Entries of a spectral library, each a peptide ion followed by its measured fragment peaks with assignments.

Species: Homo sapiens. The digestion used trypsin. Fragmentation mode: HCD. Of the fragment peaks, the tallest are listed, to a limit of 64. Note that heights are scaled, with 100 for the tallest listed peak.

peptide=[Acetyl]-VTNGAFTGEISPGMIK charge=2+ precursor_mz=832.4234
101.071 (9)
110.071 (16)
114.091 (11) = a1+
120.081 (24) = immonium F
129.102 (34) = y1-H2O+
130.086 (17) = y1-NH3+
136.075 (24)
142.086 (9) = b1+
147.113 (35) = y1+
155.081 (9) = int. PG
172.072 (9) = int. NG
175.119 (7)
178.052 (12)
181.097 (9)
198.087 (8) = int. TN-H2O
210.025 (18)
211.143 (7)
216.097 (28) = int. TN
218.150 (6)
225.123 (8) = b2-H2O+
226.082 (9)
226.154 (15)
243.108 (20) = int. NGA
243.133 (10) = b2+
244.091 (18)
244.165 (100)
249.123 (11) = int. FT
260.196 (13) = y2+
273.119 (39) = int. TNG
286.120 (21) = int. PGM
295.139 (8)
299.135 (40)
311.169 (12)
324.165 (4)
326.144 (4)
327.129 (10)
339.166 (18) = b3-H2O+
343.160 (12)
344.156 (12) = int. TNGA
357.176 (16) = b3+
396.186 (21) = b4-H2O+
399.206 (12) = int. PGMI
414.198 (100) = b4+
446.219 (8)
468.213 (15)
485.234 (32) = b5+
512.270 (19)
545.310 (90) = y5+
581.825 (7)
593.305 (21)
632.344 (41) = y6+
690.313 (12)
745.427 (17) = y7+
755.428 (37)
775.409 (26)
776.402 (10)
803.404 (26)
919.460 (7)
931.488 (33) = y9+
1006.513 (8)
1032.537 (36) = y10+
1161.565 (7)
1179.604 (28) = y11+
1250.629 (7)
P(correct): 99%

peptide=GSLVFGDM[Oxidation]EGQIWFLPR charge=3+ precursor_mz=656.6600
101.071 (7) = immonium Q
102.055 (20) = immonium E
110.071 (30)
120.081 (64) = immonium F
129.102 (70)
129.111 (6)
130.065 (23)
130.086 (10)
133.085 (9)
136.075 (22)
141.102 (18)
144.080 (6)
147.076 (10)
147.112 (16)
157.133 (9)
159.092 (52) = immonium W
169.060 (7)
173.129 (19) = int. SL-CO
175.119 (42) = y1+
183.112 (7) = int. SL-H2O
183.150 (7)
185.128 (8)
187.144 (9)
197.129 (6)
200.140 (18)
201.086 (16)
201.123 (27) = int. SL
213.158 (7) = int. LV
226.119 (8)
229.117 (7)
240.133 (65) = b3-H2O+
242.149 (8) = int. QI
255.146 (57) = y2-NH3+
258.145 (10) = b3+
260.162 (17)
270.146 (7)
270.180 (18)
272.172 (82) = y2+
295.272 (6)
298.140 (18)
298.176 (70)
300.170 (7) = int. IW
313.284 (26)
320.092 (8) = int. GDM[Oxidation]
320.126 (7) = int. FGD
341.144 (6)
351.691 (6)
357.214 (7) = b4+
385.254 (29) = y3+
397.244 (23)
526.260 (7)
532.324 (77) = y4+
570.322 (6)
624.333 (6)
706.388 (7)
718.402 (100) = y5+
770.410 (6)
828.460 (8)
831.489 (36) = y6+
899.478 (6)
959.541 (6) = y7+
999.537 (7) = y8-NH3+
1016.567 (23) = y8+
1217.691 (6)
P(correct): 99%